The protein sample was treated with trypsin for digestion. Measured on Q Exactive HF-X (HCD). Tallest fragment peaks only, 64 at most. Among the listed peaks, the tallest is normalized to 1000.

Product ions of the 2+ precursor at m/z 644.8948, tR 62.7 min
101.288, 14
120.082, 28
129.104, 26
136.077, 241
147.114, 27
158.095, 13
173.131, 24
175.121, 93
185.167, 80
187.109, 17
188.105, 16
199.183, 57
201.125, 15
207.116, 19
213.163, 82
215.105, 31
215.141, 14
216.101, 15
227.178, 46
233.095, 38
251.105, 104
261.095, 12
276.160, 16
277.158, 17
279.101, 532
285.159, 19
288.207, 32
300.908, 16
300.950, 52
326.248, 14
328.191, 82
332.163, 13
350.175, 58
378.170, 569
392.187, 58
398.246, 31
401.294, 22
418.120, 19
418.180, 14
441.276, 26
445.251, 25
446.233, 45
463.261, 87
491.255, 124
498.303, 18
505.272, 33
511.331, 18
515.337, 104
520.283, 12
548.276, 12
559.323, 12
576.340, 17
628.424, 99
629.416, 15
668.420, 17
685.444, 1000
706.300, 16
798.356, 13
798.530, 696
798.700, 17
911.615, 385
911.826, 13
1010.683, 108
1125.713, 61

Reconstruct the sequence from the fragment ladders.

The precursor has m/z 644.8948 and charge 2+, which gives a neutral mass of 1287.775 Da.

y series, C-terminal residue first, counted from water plus a proton (19.018):
y1 175.121: +156.103 = R
y2 288.207: +113.086 = L/I
y3 401.294: +113.087 = L/I
y4 515.337: +114.043 = N
y5 628.424: +113.087 = L/I
y6 685.444: +57.020 = G
y7 798.530: +113.086 = L/I
y8 911.615: +113.085 = L/I
y9 1010.683: +99.068 = V
y10 1125.713: +115.030 = D
Whole peptide (MH+) minus the last y ion: 163.07 = Y

For the b series, read from the N-terminus and start from a proton (1.007):
b2 279.101: +278.094 = tentatively D + Y, or F + M, or M + M(+15.99), order unknown
b3 378.170: +99.069 = V
b4 491.255: +113.085 = L/I

Answer: the peptide is YDVLIGINLLR, with calculated mass 1287.755 Da. The ladders do not distinguish L from I.

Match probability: 99%
What each peak is: 136.077 imm. Y; 158.095 y1-NH3; 175.121 y1; 185.167 int VL-CO; 187.109 int DV-CO; 199.183 int LI-CO; 213.163 int VL; 215.105 int DV; 227.178 int LI; 251.105 a2; 279.101 b2; 285.159 int GIN; 288.207 y2; 326.248 int VLI; 328.191 int DVL; 350.175 a3; 378.170 b3; 398.246 int IGIN; 401.294 y3; 441.276 int DVLI; 463.261 a4; 491.255 b4; 515.337 y4; 628.424 y5; 668.420 y6-NH3; 685.444 y6; 798.530 y7; 911.615 y8; 1010.683 y9; 1125.713 y10